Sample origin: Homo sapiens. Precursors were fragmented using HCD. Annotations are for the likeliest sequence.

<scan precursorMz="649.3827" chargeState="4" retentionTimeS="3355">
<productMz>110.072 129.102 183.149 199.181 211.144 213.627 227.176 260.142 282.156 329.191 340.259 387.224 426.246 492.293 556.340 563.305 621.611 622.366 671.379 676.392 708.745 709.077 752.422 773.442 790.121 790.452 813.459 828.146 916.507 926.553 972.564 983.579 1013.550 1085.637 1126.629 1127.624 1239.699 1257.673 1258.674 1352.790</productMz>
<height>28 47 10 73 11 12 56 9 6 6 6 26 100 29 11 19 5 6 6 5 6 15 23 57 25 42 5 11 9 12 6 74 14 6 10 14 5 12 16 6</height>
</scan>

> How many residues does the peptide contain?
Peptide length = 23 residues.

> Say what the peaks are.
329.191: y3, 426.246: y4, 213.627: y4(2+), 563.305: y5, 282.156: y5(2+), 676.392: y6, 773.442: y7, 387.224: y7(2+), 983.579: y9, 492.293: y9(2+), 556.340: y10(2+), 708.745: y19(3+), 752.422: y20(3+), 790.121: y21(3+), 227.176: b2, 340.259: b3, 926.553: b8, 1352.790: b12, 199.181: a2, 183.149: int. PL-CO, 211.144: int. PL, 260.142: int. MK, 110.072: imm. H, 790.452: y21(3+) iso1

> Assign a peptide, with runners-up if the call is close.
LLLMIERGILAEMKPLPLHPPGR
Match confidence: 99%